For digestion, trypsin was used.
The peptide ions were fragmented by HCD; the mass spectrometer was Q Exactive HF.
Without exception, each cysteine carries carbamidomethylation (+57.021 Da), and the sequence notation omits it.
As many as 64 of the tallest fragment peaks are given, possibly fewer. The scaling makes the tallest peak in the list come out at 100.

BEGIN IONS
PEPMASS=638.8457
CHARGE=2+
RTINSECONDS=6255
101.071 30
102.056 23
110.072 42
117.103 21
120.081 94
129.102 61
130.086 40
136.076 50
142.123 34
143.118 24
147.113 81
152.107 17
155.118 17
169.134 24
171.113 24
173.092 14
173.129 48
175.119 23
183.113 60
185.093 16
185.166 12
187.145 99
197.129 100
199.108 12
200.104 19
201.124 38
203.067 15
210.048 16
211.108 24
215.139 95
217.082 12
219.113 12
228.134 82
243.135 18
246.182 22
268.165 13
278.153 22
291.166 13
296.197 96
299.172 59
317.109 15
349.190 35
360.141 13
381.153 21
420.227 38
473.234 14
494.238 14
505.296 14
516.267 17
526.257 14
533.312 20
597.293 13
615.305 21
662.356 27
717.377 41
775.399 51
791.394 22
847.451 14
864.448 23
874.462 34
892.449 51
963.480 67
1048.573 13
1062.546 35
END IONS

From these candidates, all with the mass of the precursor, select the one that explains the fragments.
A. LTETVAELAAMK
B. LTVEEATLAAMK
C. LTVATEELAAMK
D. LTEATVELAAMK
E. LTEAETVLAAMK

C.

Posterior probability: 0.99
Assignments: 102.06 is imm. E, 129.10 is y1-H2O, 130.09 is y1-NH3, 147.11 is y1, 187.15 is a2, 197.13 is b2-H2O, 215.14 is b2, 278.15 is y2, 296.20 is b3-H2O, 349.19 is y3, 360.14 is internal TEE, 420.23 is y4, 473.23 is y9-H2O^2+, 533.31 is y5, 662.36 is y6, 791.39 is y7, 892.45 is y8, 963.48 is y9, 1062.55 is y10